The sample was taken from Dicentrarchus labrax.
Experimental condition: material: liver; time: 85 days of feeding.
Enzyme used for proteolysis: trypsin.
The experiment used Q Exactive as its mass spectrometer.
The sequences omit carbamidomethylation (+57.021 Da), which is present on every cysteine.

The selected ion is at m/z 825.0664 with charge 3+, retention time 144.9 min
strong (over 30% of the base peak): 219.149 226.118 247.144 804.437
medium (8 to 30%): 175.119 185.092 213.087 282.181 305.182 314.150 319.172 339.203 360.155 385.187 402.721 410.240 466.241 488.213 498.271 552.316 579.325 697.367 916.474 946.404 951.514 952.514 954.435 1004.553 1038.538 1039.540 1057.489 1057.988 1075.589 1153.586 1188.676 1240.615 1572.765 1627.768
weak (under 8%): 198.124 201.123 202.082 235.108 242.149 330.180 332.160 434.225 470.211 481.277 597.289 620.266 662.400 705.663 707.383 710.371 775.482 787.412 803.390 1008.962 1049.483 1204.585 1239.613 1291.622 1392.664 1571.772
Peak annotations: [(201.123, "y2-NH3"), (219.149, "a2"), (247.144, "b2"), (305.182, "y3"), (360.155, "internal-PDF"), (434.225, "y4"), (488.213, "internal-PDFQ"), (597.289, "y5"), (710.371, "y6"), (954.435, "y8"), (1008.962, "y17(2+)"), (1057.489, "y18(2+)"), (1057.988, "y18(2+)+i"), (1204.585, "y10"), (1291.622, "y11"), (1392.664, "y12")]
Top hit: FVIPDFQSFTSHIDELYESAK
Est. probability: 0.99
Other contenders: none
PTMs: none; Bond coverage: 11 of 20; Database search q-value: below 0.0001; Order taken from the database: F1-V2, D5-F9, H12-I13, D14-E15, S19-K21